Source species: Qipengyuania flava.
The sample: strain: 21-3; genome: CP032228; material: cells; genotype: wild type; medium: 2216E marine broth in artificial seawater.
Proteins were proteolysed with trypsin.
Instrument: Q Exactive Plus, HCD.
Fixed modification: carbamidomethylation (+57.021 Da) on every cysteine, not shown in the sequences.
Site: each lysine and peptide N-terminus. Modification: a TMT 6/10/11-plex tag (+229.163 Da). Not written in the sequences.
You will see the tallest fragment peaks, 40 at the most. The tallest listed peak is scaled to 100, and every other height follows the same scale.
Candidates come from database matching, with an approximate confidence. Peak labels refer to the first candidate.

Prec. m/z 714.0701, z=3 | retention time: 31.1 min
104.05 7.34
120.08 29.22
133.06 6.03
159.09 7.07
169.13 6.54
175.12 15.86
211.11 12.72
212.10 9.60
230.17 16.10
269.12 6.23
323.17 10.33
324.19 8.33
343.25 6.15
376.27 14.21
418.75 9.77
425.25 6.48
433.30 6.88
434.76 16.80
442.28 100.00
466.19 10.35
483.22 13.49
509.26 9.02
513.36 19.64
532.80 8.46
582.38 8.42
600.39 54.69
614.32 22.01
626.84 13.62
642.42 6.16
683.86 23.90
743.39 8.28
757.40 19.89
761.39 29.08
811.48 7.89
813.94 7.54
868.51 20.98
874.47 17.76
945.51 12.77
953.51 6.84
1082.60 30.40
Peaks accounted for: 120.08 = immonium F, 175.12 = y1, 212.10 = internal-PN, 230.17 = tag ion, 269.12 = internal-PNG, 343.25 = b1, 425.25 = y4-NH3, 442.28 = y4, 483.22 = internal-PNGVD, 513.36 = b3, 582.38 = b4-H2O, 600.39 = b4, 614.32 = y6, 761.39 = y7, 811.48 = b6, 868.51 = b7, 874.47 = y8, 945.51 = y9, 1082.60 = b9
Candidate: IGLSPNGVDLALFGDPVAR (prob. 0.99)
Modifications: only the fixed ones
Calculated mass: 2139.1891 Da
Mass error: -0.3 ppm
Matched intensity: 66%
Backbone bonds with an ion: 12 of 18
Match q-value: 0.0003
Measured neutral mass: 2139.188 Da
Residues the ladder does not order: G2-L3, P5-N6, V8-D9, G14-D15, P16-A18